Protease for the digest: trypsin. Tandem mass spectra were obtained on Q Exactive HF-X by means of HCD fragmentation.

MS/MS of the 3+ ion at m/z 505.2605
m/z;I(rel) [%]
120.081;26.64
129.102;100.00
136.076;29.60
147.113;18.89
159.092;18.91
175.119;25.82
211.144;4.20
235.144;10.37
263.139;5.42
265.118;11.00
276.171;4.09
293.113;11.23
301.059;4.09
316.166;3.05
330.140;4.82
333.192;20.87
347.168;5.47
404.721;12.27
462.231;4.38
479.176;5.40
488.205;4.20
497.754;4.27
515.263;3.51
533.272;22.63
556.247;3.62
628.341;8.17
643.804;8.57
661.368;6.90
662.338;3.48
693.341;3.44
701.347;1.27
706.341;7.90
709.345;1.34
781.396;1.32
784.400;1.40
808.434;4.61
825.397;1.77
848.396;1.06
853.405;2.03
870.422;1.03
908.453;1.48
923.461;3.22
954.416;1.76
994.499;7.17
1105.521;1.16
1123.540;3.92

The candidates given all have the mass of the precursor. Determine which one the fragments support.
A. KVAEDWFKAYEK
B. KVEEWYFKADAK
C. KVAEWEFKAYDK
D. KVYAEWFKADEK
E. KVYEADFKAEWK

The answer is E. Totals of matched b and y ions: 3 for A, 3 for B, 3 for C, 6 for D and 15 for E.

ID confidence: 99%
Peak labels: imm F = 120.081, y1-H2O = 129.102, imm Y = 136.076, y1 = 147.113, imm W = 159.092, b2-NH3 = 211.144, internal VY-CO = 235.144, internal VY = 263.139, internal YE-CO = 265.118, internal FK = 276.171, internal YE = 293.113, y2-NH3 = 316.166, y2 = 333.192, y6++ = 404.721, y3 = 462.231, internal YEAD = 479.176, y8++ = 497.754, y4-H2O = 515.263, y4 = 533.272, y10++ = 643.804, y5 = 661.368, y11++ = 693.341, b6 = 706.341, y6 = 808.434, b7 = 853.405, y7 = 923.461, y8 = 994.499, y9-H2O = 1105.521, y9 = 1123.540